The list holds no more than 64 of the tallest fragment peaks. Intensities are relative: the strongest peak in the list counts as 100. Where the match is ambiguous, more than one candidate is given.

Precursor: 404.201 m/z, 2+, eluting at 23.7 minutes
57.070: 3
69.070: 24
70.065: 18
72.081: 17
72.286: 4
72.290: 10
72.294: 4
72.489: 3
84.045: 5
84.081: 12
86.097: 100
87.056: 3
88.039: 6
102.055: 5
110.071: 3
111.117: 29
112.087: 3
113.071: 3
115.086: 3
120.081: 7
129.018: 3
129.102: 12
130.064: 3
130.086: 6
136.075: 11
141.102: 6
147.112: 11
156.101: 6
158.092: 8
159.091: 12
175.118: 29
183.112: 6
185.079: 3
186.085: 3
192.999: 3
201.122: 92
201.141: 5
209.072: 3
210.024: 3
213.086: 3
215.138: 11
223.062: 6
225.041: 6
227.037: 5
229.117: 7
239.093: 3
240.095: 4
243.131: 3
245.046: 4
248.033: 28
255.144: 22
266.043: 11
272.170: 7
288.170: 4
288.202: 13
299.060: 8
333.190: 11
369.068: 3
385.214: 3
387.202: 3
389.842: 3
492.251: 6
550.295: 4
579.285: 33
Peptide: DISGYPR - 0.70 / another sequence or form - 0.30
Precursor neutral mass: 806.387 Da
Interpreted peaks: 70.065 Imm-P | 86.097 Imm-L/I | 88.039 a1+ | 112.087 Imm-R-NH3 | 136.075 Imm-Y | 158.092 y1-NH3+ | 175.118 y1+ | 201.122 a2+ | 229.117 b2+ | 255.144 y2-NH3+ | 272.170 y2+ | 492.251 y4+ | 579.285 y5+

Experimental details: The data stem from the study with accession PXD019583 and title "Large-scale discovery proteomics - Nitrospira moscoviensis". Sample species: Nitrospira moscoviensis. Proteolysis was carried out with trypsin. Instrument of acquisition: Q Exactive.